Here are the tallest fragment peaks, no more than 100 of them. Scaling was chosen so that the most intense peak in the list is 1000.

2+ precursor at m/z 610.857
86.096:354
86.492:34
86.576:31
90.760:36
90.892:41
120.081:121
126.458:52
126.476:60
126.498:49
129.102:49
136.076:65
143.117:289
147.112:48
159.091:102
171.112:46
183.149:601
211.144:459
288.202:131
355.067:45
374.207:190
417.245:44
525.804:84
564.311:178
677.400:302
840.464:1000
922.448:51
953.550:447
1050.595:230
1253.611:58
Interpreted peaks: {"288.20": "y2", "417.25": "y3", "564.31": "y4", "677.40": "y5", "840.46": "y6", "953.55": "y7", "1050.60": "y8", "525.80": "y8^2+", "171.11": "b2", "143.12": "a2", "183.15": "int IP-CO", "211.14": "int IP", "374.21": "int PLY", "86.10": "imm(L/I)", "120.08": "imm(F)", "136.08": "imm(Y)"}
Candidate: GIPLYLFEIR
ID confidence: 0.99
Other possibilities: n/a
Mods: none; Elemental formula: C60H93N13O14; Calculated mass: 1219.6965 Da; Share of listed intensity explained: 87%; Bond coverage: 7 of 9; Source protein: CRAL-TRIO domain-containing protein (SMACR_03012, A0A8S8ZM19); Protein positions: 120-129; Taxon: Sordaria macrospora; Measured neutral mass: 1219.699 Da; Order not shown by the fragments: G1-I2, I9-R10

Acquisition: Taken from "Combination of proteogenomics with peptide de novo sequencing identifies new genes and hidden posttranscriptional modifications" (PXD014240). Sample organism: Sordaria macrospora. Sample conditions: strain: R19027 (wild type); genotype: wild type; genome: PRJNA391581; material: mycelium; time: 7 days; medium: BMM liquid medium; method: trypsin digestion, pH 8. Protease: trypsin.